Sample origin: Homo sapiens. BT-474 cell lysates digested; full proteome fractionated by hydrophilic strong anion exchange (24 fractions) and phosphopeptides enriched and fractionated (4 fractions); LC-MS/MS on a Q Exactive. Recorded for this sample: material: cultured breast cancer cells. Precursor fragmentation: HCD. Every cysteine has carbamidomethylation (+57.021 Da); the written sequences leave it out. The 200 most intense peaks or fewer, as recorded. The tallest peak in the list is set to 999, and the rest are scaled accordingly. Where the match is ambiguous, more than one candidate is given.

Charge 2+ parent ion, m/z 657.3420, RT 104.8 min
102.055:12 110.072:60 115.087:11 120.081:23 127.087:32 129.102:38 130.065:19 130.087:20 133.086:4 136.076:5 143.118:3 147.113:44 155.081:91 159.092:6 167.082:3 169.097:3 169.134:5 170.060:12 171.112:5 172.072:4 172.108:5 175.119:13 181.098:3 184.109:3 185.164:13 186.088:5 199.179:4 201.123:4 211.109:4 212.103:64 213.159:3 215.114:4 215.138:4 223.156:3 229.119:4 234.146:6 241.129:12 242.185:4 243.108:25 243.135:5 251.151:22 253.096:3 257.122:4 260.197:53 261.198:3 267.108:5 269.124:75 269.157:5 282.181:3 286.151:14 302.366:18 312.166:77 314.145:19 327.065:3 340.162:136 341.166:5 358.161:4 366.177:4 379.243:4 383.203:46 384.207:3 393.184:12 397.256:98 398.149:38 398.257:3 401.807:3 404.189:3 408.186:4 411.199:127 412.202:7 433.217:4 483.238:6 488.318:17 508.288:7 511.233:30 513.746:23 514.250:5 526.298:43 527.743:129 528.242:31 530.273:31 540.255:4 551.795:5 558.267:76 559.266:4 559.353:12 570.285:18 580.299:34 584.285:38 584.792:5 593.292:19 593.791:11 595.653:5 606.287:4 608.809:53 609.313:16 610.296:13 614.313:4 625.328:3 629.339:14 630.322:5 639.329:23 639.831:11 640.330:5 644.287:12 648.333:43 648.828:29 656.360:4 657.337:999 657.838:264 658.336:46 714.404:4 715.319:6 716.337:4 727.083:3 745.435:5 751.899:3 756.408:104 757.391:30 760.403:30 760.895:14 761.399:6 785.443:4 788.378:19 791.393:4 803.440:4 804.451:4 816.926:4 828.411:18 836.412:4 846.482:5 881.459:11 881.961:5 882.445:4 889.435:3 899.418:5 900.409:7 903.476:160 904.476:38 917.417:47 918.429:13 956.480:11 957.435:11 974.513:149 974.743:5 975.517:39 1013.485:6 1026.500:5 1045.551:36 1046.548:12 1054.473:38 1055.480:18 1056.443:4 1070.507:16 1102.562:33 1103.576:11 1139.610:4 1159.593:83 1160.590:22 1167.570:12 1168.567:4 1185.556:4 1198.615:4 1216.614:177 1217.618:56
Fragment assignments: {"147.113": "y(1) +K", "260.197": "y(2) +L", "397.256": "y(3) +H", "526.298": "y(4) +E", "756.408": "y(6) +VM", "903.476": "y(7) +F", "974.513": "y(8) +A", "1045.551": "y(9) +A", "1102.562": "y(10) +G", "551.795": "y(10)(2+)", "1159.593": "y(11) +G", "580.299": "y(11)(2+)", "1216.614": "y(12) +G", "608.809": "y(12)(2+)", "155.081": "b(2) +PG", "212.103": "b(3) +G", "269.124": "b(4) +G", "340.162": "b(5) +A", "411.199": "b(6) +A", "558.267": "b(7) +F", "788.378": "b(9) +VM", "917.417": "b(10) +E", "1054.473": "b(11) +H", "527.743": "b(11)(2+)", "1167.570": "b(12) +L", "584.285": "b(12)(2+)", "129.102": "y(1)-H2O", "130.087": "y(1)-NH3", "242.185": "y(2)-H2O", "379.243": "y(3)-H2O", "508.288": "y(4)-H2O", "1198.615": "y(12)-H2O", "393.184": "b(6)-H2O", "540.255": "b(7)-H2O", "639.329": "b(8)-H2O", "127.087": "a(2)", "184.109": "a(3)", "241.129": "a(4)", "312.166": "a(5)", "383.203": "a(6)", "530.273": "a(7)", "648.333": "precursor-H2O(2+)", "657.337": "precursor(2+)", "172.072": "int(GGG)", "186.088": "int(GGA)", "223.156": "int(HL-CO)", "243.108": "int(GGGA)", "251.151": "int(HL)", "257.122": "int(GGAA)", "267.108": "int(EH)", "398.149": "int(MEH)", "511.233": "int(MEHL)", "102.055": "imm E", "110.072": "imm H", "120.081": "imm F", "261.198": "y(2) isotope", "341.166": "b(5) isotope", "384.207": "a(6) isotope", "398.257": "y(3) isotope", "412.202": "b(6) isotope", "528.242": "b(11)(2+) isotope", "559.266": "b(7) isotope", "584.792": "b(12)(2+) isotope", "609.313": "y(12)(2+) isotope", "640.330": "b(8)-H2O isotope", "648.828": "precursor-H2O(2+) isotope", "657.838": "precursor(2+) isotope", "658.336": "precursor(2+) 2nd isotope", "904.476": "y(7) isotope", "918.429": "b(10) isotope", "975.517": "y(8) isotope", "1046.548": "y(9) isotope", "1055.480": "b(11) isotope", "1160.590": "y(11) isotope", "1168.567": "b(12) isotope", "1217.618": "y(12) isotope"}
Likeliest peptide: PGGGAAFVMEHLK (confidence 0.90)
PTMs: none
Formula: C59H92N16O16S
Calculated monoisotopic mass: 1312.6598 Da
Intensity explained: 86%
Cleavages seen: 11 of 12
Source protein: Fructosamine-3-kinase (FN3K, Q9H479)
Protein's organism: Homo sapiens
Observed mass: 1312.669 Da
Residues whose order the peaks leave open: V8-M9